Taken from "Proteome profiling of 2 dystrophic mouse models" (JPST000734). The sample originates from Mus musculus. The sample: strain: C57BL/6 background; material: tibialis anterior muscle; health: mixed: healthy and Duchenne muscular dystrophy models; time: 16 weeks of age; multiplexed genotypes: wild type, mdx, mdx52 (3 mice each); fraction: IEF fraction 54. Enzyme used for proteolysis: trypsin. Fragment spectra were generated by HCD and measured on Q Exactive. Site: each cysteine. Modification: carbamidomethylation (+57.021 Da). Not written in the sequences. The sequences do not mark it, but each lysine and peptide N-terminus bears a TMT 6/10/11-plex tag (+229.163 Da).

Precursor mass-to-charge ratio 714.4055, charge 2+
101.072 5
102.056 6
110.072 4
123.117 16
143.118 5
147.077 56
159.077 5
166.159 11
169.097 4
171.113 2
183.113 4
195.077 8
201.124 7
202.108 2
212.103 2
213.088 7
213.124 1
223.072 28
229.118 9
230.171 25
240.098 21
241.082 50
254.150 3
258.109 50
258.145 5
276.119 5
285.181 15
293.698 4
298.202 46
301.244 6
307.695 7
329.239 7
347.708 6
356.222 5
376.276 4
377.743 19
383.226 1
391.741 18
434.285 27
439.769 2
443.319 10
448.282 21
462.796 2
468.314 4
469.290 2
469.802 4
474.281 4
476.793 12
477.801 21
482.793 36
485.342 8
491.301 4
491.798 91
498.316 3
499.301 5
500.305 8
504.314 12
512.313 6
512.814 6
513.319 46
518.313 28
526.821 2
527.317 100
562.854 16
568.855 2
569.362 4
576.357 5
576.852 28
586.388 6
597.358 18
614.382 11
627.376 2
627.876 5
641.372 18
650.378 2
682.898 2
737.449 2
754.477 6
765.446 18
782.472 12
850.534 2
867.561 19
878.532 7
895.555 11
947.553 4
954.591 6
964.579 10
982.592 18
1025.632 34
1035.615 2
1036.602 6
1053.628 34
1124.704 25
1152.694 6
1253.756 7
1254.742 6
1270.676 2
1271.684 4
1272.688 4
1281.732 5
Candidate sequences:
#1 VREPAISAVEQ: 99%
Modifications: only the fixed ones | Calculated monoisotopic mass: 1426.7983 Da | Explained intensity: 62% | Bonds covered: 9 of 10 | Source protein: Titin (Ttn, A2ASS6) | Location: 437-447 | Observed mass: 1426.796 Da | Termini: one end was not made by the enzyme
Ion assignments: 101.07 -> imm. Q; 102.06 -> imm. E; 143.12 -> int. AV-CO; 147.08 -> y1; 159.08 -> int. SA; 169.10 -> int. PA; 171.11 -> int. AV; 183.11 -> int. IS-H2O; 201.12 -> int. IS; 229.12 -> int. VE; 230.17 -> whole tag; 258.11 -> y2-H2O; 258.15 -> int. SAV; 276.12 -> y2; 301.24 -> a1; 329.24 -> b1; 383.23 -> b5-NH3(2+); 391.74 -> b5(2+); 439.77 -> b6-NH3(2+); 448.28 -> b6(2+); 468.31 -> b2-NH3; 482.79 -> b7-H2O(2+); 485.34 -> b2; 491.80 -> b7(2+); 518.31 -> b8-H2O(2+); 527.32 -> b8(2+); 576.85 -> b9(2+); 586.39 -> a3; 597.36 -> b3-NH3; 614.38 -> b3; 641.37 -> b10(2+); 754.48 -> a5; 765.45 -> b5-NH3; 782.47 -> b5; 867.56 -> a6; 878.53 -> b6-NH3; 895.56 -> b6; 954.59 -> a7; 964.58 -> b7-H2O; 982.59 -> b7; 1025.63 -> a8; 1035.62 -> b8-H2O; 1036.60 -> b8-NH3; 1053.63 -> b8; 1124.70 -> a9; 1152.69 -> b9; 1281.73 -> b10